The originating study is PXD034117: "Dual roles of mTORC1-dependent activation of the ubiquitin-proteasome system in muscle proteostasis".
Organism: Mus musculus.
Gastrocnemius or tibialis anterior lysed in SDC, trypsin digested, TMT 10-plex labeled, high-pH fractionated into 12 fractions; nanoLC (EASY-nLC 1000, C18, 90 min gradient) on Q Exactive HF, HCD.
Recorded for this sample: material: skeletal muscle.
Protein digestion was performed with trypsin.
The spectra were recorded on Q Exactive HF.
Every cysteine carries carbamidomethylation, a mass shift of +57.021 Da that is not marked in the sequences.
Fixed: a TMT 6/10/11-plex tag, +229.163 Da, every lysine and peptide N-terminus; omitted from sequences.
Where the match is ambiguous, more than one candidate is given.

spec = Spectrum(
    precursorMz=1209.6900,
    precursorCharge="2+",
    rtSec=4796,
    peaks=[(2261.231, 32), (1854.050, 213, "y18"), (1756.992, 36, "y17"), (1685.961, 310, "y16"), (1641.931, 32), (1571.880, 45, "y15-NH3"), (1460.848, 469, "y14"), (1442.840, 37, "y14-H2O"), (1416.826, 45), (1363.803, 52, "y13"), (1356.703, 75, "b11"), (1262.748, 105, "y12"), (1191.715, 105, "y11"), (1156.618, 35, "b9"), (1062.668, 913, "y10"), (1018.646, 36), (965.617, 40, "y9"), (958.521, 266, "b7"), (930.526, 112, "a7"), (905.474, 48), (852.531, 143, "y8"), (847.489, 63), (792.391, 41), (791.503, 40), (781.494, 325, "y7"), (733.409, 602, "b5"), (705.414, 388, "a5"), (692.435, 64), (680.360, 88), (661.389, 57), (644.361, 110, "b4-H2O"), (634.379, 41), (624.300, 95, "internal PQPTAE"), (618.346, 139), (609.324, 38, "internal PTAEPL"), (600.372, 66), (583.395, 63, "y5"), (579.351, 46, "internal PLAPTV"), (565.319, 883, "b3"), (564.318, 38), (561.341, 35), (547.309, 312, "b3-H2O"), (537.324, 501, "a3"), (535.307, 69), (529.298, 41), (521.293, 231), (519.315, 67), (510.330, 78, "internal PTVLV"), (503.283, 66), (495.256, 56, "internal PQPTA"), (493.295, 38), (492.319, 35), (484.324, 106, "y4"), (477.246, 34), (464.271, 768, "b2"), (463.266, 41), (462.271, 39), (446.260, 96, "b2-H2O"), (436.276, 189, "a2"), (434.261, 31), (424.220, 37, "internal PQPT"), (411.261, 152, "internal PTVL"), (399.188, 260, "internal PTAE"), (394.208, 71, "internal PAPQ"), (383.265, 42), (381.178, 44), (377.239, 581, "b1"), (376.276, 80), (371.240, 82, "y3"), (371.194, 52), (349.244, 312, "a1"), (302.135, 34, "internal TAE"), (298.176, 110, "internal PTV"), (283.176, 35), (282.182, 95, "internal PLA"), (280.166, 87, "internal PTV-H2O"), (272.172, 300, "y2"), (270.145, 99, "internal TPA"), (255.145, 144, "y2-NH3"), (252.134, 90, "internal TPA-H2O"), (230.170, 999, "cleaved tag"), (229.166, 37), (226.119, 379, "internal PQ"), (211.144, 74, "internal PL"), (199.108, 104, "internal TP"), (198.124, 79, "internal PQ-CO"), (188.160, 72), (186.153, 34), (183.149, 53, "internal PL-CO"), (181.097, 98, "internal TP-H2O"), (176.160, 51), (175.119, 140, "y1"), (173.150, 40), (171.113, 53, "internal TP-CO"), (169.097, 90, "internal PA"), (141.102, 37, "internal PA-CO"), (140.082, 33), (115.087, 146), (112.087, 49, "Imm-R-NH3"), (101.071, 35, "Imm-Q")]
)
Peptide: FSTPAPQPTAEPLAPTVLVPR, very strong
PTMs: only the fixed ones
Share of listed intensity explained: 85%
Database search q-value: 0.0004
Protein match: Synaptopodin 2-like protein (Synpo2l, Q8BWB1)
Position in protein: 889-909